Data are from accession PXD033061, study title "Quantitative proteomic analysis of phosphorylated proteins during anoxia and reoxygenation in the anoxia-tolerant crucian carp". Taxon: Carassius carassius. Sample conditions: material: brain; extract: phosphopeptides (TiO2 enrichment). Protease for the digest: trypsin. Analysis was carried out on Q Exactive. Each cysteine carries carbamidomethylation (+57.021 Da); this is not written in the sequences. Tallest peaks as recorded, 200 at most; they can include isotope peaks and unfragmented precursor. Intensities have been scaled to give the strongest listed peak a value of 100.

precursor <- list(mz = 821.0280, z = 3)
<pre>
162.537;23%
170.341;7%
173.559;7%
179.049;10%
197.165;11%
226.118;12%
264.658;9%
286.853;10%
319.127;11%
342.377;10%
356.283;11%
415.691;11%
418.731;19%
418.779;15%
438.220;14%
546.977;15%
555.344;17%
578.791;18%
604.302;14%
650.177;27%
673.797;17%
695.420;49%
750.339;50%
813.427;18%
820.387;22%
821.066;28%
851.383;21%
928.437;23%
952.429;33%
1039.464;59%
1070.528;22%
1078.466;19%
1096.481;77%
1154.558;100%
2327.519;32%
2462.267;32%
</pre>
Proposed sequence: KIAELEEEQS[Phospho]QGSTTNSDWTK (0.90)
Modified residues: phosphorylation on S10
Elemental formula: C99H158N27O44P
Calculated mass: 2460.0694 Da
Explained intensity: 36%
Cleavages seen: 8 of 20
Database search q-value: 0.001
Precursor neutral mass: 2460.062 Da
Peaks accounted for:
555.34 → b5
750.34 → y6
813.43 → b7
851.38 → y7
952.43 → y8
1039.46 → y9
1070.53 → b9
1078.47 → y10-H2O
1096.48 → y10